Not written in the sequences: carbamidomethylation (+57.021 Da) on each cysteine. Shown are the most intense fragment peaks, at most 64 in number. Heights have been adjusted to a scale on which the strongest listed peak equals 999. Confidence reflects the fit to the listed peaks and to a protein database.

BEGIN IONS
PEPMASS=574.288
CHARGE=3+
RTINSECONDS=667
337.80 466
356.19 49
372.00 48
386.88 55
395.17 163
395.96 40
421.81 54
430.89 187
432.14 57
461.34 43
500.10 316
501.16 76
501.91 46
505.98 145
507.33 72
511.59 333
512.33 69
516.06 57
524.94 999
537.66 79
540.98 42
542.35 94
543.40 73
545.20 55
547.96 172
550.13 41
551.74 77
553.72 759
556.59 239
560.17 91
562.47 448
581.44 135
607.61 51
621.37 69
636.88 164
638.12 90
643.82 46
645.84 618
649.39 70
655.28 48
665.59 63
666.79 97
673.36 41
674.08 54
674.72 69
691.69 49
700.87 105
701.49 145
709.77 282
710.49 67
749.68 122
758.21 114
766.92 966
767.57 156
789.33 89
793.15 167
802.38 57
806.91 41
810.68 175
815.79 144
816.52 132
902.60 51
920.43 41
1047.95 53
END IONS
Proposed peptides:
- TSNQEISTAN(deam)GSKVQR, 98%
Modifications: deamidation on N10; Elemental formula: C68H117N23O29; Bond coverage: 7 of 15; Taxon: Lactiplantibacillus plantarum; Measured neutral mass: 1719.842 Da
Peak identities: 524.94: y10++ | 766.92: y14++ | 645.84: y12++ | 337.80: y6++ | 511.59: y14+++ | 709.77: y13++ or b14++ | 810.68: y15++ | 636.88: y12-H2O++ | 395.17: y7++ | 581.44: y11++ | 700.87: b14-H2O++ or y13-H2O++ | 542.35: b5-H2O | 560.17: b5 | 789.33: y7 | 512.33: y4-H2O | 655.28: b6-H2O | 673.36: b6

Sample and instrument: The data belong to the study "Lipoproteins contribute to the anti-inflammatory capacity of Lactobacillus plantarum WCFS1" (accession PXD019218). Sampled organism(s): Lactiplantibacillus plantarum WCFS1. Sample details: strain: WCFS1; material: culture supernatant proteins; medium: chemically defined medium; extract: TCA precipitation, SDS-PAGE gel slices; genotype: lgt deletion mutant; fraction: gel slice 1. The protease used was trypsin. The measurements used LTQ Orbitrap as the mass spectrometer and CID for fragmentation. Fragment tolerance: 0.5 m/z.